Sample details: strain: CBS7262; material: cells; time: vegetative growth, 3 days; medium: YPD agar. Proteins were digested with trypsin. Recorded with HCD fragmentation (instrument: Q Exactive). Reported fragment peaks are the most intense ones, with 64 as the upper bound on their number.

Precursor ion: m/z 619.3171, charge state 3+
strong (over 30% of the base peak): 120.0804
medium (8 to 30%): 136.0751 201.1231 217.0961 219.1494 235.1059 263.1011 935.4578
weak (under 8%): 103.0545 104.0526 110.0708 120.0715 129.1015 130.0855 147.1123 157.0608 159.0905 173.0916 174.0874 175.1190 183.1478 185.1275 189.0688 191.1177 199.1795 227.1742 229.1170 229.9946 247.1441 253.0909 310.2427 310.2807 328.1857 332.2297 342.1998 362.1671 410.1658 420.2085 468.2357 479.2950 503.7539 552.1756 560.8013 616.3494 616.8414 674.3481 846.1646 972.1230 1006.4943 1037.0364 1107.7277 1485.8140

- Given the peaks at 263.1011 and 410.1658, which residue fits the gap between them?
  Gap: 147.0647 | Match: phenylalanine (F) | Residue mass: 147.0684

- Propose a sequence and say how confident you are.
  FDFVDLLAGFDHFK[Carbamidomethyl]K
Match confidence: 90%
Other candidates: none in contention

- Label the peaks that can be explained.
  y1 (147.11), y2 (332.23), y3 (479.30), y4 (616.35), y7 (935.46), y7^2 (468.24), y8 (1006.49), y8^2 (503.75), y10^2 (616.84), y11^2 (674.35), b2 (263.10), b3 (410.17), y1-18 (129.10), y1-17 (130.09), a2 (235.11), int. LA (185.13), int. LL-28 (199.18), int. DL-28 (201.12), int. LL (227.17), int. DL (229.12), int. FV (247.14), int. DH (253.09), int. VDL (328.19), int. DLL (342.20), int. DFV (362.17), imm(H) (110.07), imm(F) (120.08)

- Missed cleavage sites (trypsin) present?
  No site was missed.

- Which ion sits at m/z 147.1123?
  The identity of the m/z 147.1123 peak is y1: the last residue (K), charge 1+.